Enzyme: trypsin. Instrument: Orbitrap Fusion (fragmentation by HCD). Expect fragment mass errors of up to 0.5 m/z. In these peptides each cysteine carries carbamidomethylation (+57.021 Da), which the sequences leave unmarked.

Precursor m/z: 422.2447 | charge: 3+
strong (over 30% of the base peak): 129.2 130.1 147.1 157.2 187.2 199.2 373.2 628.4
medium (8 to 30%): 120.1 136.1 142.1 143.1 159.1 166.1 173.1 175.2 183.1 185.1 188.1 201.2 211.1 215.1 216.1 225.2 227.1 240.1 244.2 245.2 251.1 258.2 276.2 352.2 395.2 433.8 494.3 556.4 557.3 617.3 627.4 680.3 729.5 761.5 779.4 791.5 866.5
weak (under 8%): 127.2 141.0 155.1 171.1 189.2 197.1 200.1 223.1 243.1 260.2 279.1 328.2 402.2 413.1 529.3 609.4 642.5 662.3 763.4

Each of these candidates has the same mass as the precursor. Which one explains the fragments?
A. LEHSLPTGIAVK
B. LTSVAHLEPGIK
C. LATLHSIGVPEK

Pick C, LATLHSIGVPEK. The counts of b and y ions that match are 5 for A, 6 for B and 10 for C.

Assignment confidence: 99%
Fragment assignments:
129.2,y_1-H2O
147.1,y_1
157.2,a_2
185.1,b_2
187.2,y_3²⁺
258.2,a_3
276.2,y_2
373.2,y_3
433.8,y_8²⁺
529.3,y_5
642.5,y_6
729.5,y_7
866.5,y_8